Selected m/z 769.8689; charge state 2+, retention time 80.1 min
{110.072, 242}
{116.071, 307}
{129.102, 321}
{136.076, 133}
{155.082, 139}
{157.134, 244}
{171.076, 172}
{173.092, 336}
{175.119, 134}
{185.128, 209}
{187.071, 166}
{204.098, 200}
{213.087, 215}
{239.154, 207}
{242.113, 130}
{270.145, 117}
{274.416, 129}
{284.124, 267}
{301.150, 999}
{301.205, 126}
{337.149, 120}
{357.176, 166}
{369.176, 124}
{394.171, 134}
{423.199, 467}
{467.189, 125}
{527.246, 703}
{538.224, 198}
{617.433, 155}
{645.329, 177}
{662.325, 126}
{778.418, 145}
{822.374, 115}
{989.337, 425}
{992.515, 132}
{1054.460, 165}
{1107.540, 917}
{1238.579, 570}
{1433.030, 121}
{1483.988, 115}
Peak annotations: 204.10: y2 +NA; 301.15: y3 +P; 185.13: b2 +AL; 778.42: b8; 992.52: b10 +VD; 1107.54: b11 +D; 1238.58: b12 +M; 187.07: y2-NH3; 284.12: y3-NH3; 157.13: a2; 423.20: int AHVD; 467.19: int HVDD; 110.07: H immonium
Call: ALTNAVAHVDDMPNA, probability 90%
Modified residues: none
Elemental formula: C64H103N19O23S
Precursor mass error: +2.4 ppm
Backbone bonds with an ion: 6 of 14
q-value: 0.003
Source protein: Hemoglobin subunit alpha (HBA1, P69905)
Location: 66-80
Organism: Homo sapiens
Observed mass: 1537.723 Da
Stretches of unproven order: A1-L2, T3-H8, V9-D10, N14-A15

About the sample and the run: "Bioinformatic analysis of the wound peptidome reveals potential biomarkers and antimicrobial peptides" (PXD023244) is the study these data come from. The sample derives from Homo sapiens. The study characterizes the low molecular weight peptidome of human wound fluids (sterile acute drainage fluid after mastectomy, and dressing fluid from non-infected and infected facial skin graft wounds) to find biomarkers and antimicrobial peptides. Conditions of this sample: material: wound fluid; method: Q Exactive HF-X, label free, data-dependent acquisition. No enzymatic digestion preceded the measurement of these peptides.